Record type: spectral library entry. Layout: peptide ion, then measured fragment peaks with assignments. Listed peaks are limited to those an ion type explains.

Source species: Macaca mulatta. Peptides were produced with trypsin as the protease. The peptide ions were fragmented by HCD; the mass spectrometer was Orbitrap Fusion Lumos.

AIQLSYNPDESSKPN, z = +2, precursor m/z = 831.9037
(157.133 29) a_2
(185.129 30) b_2
(230.114 35) y_2
(313.189 100) b_3
(342.131 11) int. PDE
(426.272 12) b_4
(513.305 13) b_5
(516.194 15) int. PDESS
(532.277 12) y_5
(644.291 58) y_6-NH3
(758.337 11) y_7-H2O
(873.397 68) y_8
(987.440 22) y_9
(1150.504 29) y_10
(1237.538 53) y_11
Confidence in the match: 99%

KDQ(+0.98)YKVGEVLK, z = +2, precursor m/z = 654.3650
(129.102 100) y_1-H2O
(130.086 24) y_1-NH3
(147.113 71) y_1
(226.119 19) b_2-H2O
(244.129 31) b_2
(260.197 43) y_2
(286.141 13) int. VGE
(355.164 15) b_3-H2O
(359.265 12) y_3
(373.174 14) b_3
(523.799 13) y_9-H2O++
(532.807 9) y_9++
(536.237 16) b_4
(545.332 49) y_5
(581.315 13) b_10++
(590.320 45) y_10++
(626.394 9) y_6-H2O
(644.401 50) y_6
(645.367 32) precursor-H2O++
(645.855 57) precursor-NH3++
(664.336 28) b_5
(745.390 14) b_6-H2O
(763.401 30) b_6
(772.497 41) y_7
(935.558 49) y_8
(949.457 21) b_8
(1048.539 42) b_9
(1064.606 50) y_9
(1161.618 54) b_10
(1179.632 93) y_10
Confidence in the match: 99%

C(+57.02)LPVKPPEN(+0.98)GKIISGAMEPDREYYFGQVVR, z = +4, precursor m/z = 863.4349
(169.133 14) int. PV-CO
(175.119 5) y_1
(197.129 10) int. PV
(246.127 100) a_2
(274.123 25) b_2
(325.224 17) int. PVK
(371.177 5) b_3
(470.244 5) b_4
(611.319 3) b_11++
(624.302 14) int. PPEN(+0.98)GK
(658.845 12) y_10++
(667.862 10) b_12++
(764.883 10) y_12++
(795.156 9) y_28++++
(795.412 14) y_28++++ isotope
(894.915 6) y_14++
(919.444 6) y_24+++
(930.441 4) y_15++
(951.804 59) y_25+++
(958.954 22) y_16++
(994.497 7) y_26+++
(994.835 20) y_26+++ isotope
(1002.469 49) y_17++
(1036.525 5) b_9
(1059.010 48) y_18++
(1115.557 23) y_19++
(1208.108 6) y_21++
(1378.669 7) y_24++
(1418.199 4) y_25-H2O++
(1427.202 17) y_25++
Confidence in the match: 95%